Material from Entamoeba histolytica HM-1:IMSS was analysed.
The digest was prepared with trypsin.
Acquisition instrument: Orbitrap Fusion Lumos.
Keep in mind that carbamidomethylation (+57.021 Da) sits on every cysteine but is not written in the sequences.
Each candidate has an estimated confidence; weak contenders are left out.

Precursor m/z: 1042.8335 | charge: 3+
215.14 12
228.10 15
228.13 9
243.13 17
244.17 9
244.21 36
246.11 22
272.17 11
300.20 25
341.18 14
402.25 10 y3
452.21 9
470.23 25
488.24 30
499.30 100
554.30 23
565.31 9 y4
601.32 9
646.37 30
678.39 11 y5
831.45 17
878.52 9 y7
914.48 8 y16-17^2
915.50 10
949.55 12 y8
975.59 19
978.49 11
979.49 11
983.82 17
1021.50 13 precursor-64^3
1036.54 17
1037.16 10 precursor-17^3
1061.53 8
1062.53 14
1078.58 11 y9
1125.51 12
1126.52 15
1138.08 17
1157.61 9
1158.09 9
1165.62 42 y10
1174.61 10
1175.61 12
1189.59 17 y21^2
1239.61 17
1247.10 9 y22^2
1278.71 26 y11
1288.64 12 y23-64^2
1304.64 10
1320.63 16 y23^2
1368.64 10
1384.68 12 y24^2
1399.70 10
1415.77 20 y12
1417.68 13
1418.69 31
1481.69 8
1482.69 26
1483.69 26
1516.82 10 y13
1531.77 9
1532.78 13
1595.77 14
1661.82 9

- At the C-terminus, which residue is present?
  R, arginine.

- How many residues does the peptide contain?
  A total of 27 residues.

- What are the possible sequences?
  * NPM[Oxidation]KFDGVDDM[Oxidation]SQLTHLSEATVLYNLR (99%)
Probable co-eluting peptide: SGTLEINELM[Oxidation]M[Oxidation]GQFPGGIR (2+), giving 246.11 is b3, 488.24 is b5, 499.30 is y5, 601.32 is b6, 646.37 is y6, 831.45 is y8, 1125.51 is y10, 1481.69 is y13